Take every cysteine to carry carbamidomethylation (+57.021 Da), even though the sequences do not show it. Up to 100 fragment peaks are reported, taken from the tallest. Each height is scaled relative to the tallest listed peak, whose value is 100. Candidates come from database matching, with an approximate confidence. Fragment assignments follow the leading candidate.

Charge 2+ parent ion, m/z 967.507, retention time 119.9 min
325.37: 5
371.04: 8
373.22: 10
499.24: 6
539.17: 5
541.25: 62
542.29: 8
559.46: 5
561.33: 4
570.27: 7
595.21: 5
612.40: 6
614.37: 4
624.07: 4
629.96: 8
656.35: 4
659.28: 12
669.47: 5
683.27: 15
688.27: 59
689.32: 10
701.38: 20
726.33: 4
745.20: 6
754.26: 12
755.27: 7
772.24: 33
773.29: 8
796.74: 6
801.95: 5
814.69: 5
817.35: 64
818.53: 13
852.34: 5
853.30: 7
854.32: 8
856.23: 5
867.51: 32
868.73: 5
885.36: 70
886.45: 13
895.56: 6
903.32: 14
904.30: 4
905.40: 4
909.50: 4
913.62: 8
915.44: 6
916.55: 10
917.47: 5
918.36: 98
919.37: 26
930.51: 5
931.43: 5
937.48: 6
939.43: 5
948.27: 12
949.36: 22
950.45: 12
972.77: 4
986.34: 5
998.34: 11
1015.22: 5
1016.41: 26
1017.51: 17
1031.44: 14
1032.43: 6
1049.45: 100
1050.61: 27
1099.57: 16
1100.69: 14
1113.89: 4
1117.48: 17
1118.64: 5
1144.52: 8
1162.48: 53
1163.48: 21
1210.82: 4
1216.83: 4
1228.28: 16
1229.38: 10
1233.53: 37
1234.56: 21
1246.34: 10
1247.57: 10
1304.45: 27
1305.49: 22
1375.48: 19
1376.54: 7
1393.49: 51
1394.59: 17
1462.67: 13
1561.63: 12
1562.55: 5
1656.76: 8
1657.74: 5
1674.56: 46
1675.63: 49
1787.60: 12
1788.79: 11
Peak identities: y3 373.22; y5 541.25; y5 13C 542.29; b8-H2O 683.27; y6 688.27; y6 13C 689.32; b8 701.38; b9-H2O 754.26; b9 772.24; b9 13C 773.29; y7 817.35; y7 13C 818.53; b10 885.36; b10 13C 886.45; y8 918.36; y8 13C 919.37; b11-H2O 998.34; b11 1016.41; b11 13C 1017.51; y9-H2O 1031.44; y9 1049.45; y9 13C 1050.61; b12 1117.48; b12 13C 1118.64; y10-H2O 1144.52; y10 1162.48; y10 13C 1163.48; y11 1233.53; y11 13C 1234.56; b13 1246.34; y12 1304.45; y12 13C 1305.49; b14-H2O or y13 1375.48; b14 1393.49; b14 13C 1394.59; y14 1462.67; b16 1561.63; b16 13C 1562.55; b17-H2O 1656.76; b17-H2O 13C 1657.74; b17 1674.56; b17 13C 1675.63
Candidates, best first:
* ITDAASAAALMTEM[Oxidation]PAIIK	99%
Modified residues: oxidation on M14 | Theoretical neutral mass: 1932.9900 Da | Share of listed intensity explained: 72% | Bonds covered: 11 of 18 | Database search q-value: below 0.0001 | Source protein: Protein YffB (yffB, P24178) | Protein positions: 73-91 | Taxon: Escherichia coli | Measured neutral mass: 1932.999 Da

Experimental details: The sample was obtained from Escherichia coli. Recorded for this sample: material: cells. Digestion protease: trypsin. The mass spectrometer used was LTQ Orbitrap Elite, with CID as the fragmentation method. The fragment scans are low resolution (about ±0.5 m/z).